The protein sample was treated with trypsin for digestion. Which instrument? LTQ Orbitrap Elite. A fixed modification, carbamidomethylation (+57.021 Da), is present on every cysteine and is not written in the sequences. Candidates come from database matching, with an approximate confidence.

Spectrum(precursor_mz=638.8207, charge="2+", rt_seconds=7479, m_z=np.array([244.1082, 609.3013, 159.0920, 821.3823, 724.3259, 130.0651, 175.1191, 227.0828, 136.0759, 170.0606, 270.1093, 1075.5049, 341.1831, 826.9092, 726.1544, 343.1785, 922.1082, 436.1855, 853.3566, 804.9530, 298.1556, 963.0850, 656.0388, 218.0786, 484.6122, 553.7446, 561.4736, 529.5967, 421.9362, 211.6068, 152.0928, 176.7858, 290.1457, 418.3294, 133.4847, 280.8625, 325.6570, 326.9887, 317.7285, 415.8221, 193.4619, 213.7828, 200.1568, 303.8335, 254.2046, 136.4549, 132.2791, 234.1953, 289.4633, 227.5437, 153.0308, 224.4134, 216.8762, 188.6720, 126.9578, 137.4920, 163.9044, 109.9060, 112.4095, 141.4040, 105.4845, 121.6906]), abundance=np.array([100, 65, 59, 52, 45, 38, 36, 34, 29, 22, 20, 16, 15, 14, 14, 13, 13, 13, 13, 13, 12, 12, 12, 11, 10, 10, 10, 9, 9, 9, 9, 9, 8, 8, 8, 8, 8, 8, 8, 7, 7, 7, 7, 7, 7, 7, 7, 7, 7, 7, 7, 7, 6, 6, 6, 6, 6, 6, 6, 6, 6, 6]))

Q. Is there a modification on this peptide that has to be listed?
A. No modifications to list.

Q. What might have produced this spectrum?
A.
1) WGVLPDGVYDR, 0.99

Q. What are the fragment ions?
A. 175.1191 y1; 290.1457 y2; 609.3013 y5; 724.3259 y6; 821.3823 y7; 244.1082 b2; 343.1785 b3; 436.1855 y3-NH3; 270.1093 int(PDG); 136.0759 imm. Y; 159.0920 imm. W

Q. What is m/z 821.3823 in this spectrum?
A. m/z 821.3823 represents y7, namely the last 7 residues (PDGVYDR), charge 1+.